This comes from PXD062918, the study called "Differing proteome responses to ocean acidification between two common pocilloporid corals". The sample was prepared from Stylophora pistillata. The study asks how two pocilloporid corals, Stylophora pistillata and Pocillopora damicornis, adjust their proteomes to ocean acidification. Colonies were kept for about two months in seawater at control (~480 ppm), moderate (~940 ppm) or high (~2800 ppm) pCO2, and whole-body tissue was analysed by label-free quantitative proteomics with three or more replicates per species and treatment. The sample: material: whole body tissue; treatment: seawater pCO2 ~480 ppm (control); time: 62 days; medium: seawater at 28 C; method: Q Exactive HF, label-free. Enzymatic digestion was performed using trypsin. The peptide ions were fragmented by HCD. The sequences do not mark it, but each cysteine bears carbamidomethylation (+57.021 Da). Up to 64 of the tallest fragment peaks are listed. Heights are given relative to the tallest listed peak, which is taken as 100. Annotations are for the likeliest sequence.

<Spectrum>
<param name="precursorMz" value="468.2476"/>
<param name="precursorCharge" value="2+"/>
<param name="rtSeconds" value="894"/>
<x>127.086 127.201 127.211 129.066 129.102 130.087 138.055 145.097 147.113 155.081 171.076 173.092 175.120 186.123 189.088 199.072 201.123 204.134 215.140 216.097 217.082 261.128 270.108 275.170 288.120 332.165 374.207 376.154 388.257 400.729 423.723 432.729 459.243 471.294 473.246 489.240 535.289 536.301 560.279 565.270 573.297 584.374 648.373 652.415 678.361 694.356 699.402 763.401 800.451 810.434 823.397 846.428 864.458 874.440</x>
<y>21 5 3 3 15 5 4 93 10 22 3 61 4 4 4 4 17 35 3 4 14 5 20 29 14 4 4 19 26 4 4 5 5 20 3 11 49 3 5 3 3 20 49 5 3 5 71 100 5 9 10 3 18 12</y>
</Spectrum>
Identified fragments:
147.113: y1
204.134: y2
275.170: y3
388.257: y4
535.289: y5
648.373: y6
763.401: y7
864.458: y8
432.729: y8 2+
173.092: b2
288.120: b3
129.102: y1-H2O
130.087: y1-NH3
186.123: y2-H2O
471.294: y5-CH4SO
584.374: y6-CH4SO
699.402: y7-CH4SO
800.451: y8-CH4SO
846.428: y8-H2O
400.729: y8-CH4SO 2+
423.723: y8-H2O 2+
155.081: b2-H2O
270.108: b3-H2O
145.097: a2
459.243: precursor-H2O 2+
129.066: internal AG
189.088: internal TD-CO
199.072: internal TD-H2O
217.082: internal TD
261.128: internal IM[Oxidation]
332.165: internal M[Oxidation]LA
376.154: internal DIM[Oxidation]
489.240: internal DIM[Oxidation]L
Assignment: ATDIM[Oxidation]LAGK - almost certain, 99%
PTMs: oxidation on M5 | Error: +1.4 ppm | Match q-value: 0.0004 | Precursor neutral mass: 934.481 Da | Residues whose order the peaks leave open: none